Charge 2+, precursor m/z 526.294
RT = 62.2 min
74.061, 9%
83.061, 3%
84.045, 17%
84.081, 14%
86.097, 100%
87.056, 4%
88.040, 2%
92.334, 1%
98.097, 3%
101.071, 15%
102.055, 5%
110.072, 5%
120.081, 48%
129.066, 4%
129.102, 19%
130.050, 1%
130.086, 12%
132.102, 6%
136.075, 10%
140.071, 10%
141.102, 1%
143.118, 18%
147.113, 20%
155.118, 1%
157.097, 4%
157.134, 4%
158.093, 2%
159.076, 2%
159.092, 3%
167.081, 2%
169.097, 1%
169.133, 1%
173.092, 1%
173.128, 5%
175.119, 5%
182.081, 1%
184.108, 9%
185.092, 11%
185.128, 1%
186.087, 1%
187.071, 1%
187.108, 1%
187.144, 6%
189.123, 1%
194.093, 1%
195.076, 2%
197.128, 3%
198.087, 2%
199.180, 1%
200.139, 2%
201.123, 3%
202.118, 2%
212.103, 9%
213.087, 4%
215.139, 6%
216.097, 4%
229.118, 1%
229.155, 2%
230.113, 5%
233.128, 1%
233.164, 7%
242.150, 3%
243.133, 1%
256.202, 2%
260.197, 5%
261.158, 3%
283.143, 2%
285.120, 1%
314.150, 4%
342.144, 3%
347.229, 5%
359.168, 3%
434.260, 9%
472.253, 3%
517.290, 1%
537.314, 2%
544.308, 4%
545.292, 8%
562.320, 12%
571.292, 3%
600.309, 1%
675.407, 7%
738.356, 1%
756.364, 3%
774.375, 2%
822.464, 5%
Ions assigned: 147.113 y1 +K | 260.197 y2 +I | 347.229 y3 +S | 434.260 y4 +S | 562.320 y5 +Q | 675.407 y6 +I | 822.464 y7 +F | 230.113 b2 +QT | 129.102 y1-H2O | 130.086 y1-NH3 | 544.308 y5-H2O | 545.292 y5-NH3 | 212.103 b2-H2O | 213.087 b2-NH3 | 359.168 b3-H2O | 472.253 b4-H2O | 600.309 b5-H2O | 774.375 b7-H2O | 101.071 a1 | 202.118 a2 | 517.290 prec-H2O²⁺ | 173.128 internal SI-CO | 198.087 internal QS-H2O | 201.123 internal SI | 216.097 internal QS | 233.164 internal FI-CO | 242.150 internal IQ | 261.158 internal FI | 74.061 Imm-T | 84.045 Imm-Q-NH3 | 84.081 Imm-K-NH3 | 86.097 Imm-L/I | 120.081 Imm-F
Suggested sequence: QTFIQSSIK (99%)
Modifications: none
Monoisotopic mass: 1050.5710 Da
Cleavages seen: 7 of 8
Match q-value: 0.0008
Protein's organism: Danio rerio
Observed mass: 1050.573 Da

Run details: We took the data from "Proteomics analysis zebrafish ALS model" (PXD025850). Sample species: Danio rerio. The sample: material: whole larvae; time: 6 days post fertilization. The sample was digested using trypsin. Measured on Q Exactive.